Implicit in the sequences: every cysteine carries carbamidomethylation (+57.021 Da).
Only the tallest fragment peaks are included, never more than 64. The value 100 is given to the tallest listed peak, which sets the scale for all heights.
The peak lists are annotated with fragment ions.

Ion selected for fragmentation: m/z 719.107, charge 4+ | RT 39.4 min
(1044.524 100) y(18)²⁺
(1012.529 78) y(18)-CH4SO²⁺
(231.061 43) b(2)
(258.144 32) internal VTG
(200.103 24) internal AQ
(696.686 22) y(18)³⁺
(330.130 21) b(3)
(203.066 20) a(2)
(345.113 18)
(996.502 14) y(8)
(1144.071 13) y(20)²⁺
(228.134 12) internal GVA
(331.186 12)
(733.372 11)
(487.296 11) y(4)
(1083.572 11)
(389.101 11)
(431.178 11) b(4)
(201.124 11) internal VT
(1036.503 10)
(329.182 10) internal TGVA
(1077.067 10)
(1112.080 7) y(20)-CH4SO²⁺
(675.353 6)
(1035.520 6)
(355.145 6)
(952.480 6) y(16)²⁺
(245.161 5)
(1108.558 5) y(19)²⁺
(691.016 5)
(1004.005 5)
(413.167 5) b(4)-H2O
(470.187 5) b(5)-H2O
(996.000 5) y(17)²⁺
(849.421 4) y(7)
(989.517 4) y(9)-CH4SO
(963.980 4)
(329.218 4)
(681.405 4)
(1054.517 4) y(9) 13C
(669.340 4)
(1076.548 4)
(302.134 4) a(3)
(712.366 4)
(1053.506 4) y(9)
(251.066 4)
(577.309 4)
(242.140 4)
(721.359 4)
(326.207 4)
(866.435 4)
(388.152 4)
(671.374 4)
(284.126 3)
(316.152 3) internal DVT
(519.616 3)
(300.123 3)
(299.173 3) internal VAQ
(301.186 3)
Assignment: DDVTGVAQPSFERPHALGFNTM(+15.99)LQAR
Confidence in the match: 90%
Formula: C124H193N37O40S; Calculated monoisotopic mass: 2872.3926 Da; Share of listed intensity explained: 72%; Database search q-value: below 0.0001; Protein match: DUF1302 domain-containing protein (MXAN_2659, Q1D8Z5); Organism: Myxococcus xanthus; Order not fixed by the main ion series: G5-V6, F11-L17, N20-M22, L23-R26

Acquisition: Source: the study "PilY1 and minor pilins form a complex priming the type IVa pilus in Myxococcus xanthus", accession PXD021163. The material is from Myxococcus xanthus DK 1622. Recorded for this sample: strain: DK1622 derivative. Peptides were generated by digestion with trypsin. MS used: Q Exactive.